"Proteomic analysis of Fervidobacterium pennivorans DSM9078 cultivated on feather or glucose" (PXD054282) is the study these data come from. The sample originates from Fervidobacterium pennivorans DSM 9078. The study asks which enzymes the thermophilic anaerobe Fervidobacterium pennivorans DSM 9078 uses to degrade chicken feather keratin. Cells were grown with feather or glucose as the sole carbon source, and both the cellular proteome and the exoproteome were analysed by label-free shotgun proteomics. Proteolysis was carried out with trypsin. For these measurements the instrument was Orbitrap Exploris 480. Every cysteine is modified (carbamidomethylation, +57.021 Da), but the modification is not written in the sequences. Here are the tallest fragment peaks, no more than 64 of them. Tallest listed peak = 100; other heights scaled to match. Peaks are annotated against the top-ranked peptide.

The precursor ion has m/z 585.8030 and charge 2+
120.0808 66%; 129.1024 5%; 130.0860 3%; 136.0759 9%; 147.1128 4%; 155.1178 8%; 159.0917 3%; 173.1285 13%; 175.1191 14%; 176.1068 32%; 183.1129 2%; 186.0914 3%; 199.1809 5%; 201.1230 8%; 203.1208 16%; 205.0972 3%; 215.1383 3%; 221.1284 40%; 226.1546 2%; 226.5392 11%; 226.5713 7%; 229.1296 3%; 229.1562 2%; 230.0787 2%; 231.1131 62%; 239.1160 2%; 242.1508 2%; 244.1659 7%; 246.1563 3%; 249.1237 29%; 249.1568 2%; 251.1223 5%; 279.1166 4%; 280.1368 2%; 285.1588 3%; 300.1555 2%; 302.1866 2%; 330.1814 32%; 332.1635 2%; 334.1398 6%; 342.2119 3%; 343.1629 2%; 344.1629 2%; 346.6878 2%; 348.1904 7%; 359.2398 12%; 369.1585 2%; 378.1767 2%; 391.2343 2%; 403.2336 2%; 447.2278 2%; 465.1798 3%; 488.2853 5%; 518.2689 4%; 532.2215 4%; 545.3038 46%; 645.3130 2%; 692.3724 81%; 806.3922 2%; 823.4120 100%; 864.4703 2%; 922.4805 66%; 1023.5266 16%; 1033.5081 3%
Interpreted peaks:
| m/z | ion |
|---|---|
| 175.1191 | y1 |
| 246.1563 | y2 |
| 359.2398 | y3 |
| 488.2853 | y4 |
| 545.3038 | y5 |
| 692.3724 | y6 |
| 346.6878 | y6++ |
| 823.4120 | y7 |
| 922.4805 | y8 |
| 1023.5266 | y9 |
| 249.1237 | b2 |
| 348.1904 | b3 |
| 229.1296 | y2-NH3 |
| 342.2119 | y3-NH3 |
| 806.3922 | y7-NH3 |
| 231.1131 | b2-H2O |
| 330.1814 | b3-H2O |
| 221.1284 | a2 |
| 173.1285 | internal TV-CO |
| 183.1129 | internal TV-H2O |
| 201.1230 | internal TV |
| 205.0972 | internal FG |
| 251.1223 | internal MF-CO |
| 279.1166 | internal MF |
| 300.1555 | internal GEI |
| 332.1635 | internal TVM |
| 334.1398 | internal FGE |
| 465.1798 | internal MFGE |
| 120.0808 | Imm-F |
Best candidate: FTVMFGEIAR, probability 99%
Calculated mass: 1169.5903 Da; Precursor mass error: +1.0 ppm; Explained intensity: 80%; Bonds covered: 9 of 9; Protein: Serine--tRNA ligase (serS, H9U9M1); Position in protein: 165-174; Organism: Fervidobacterium pennivorans; Precursor neutral mass: 1169.591 Da; Residues the ladder does not order: none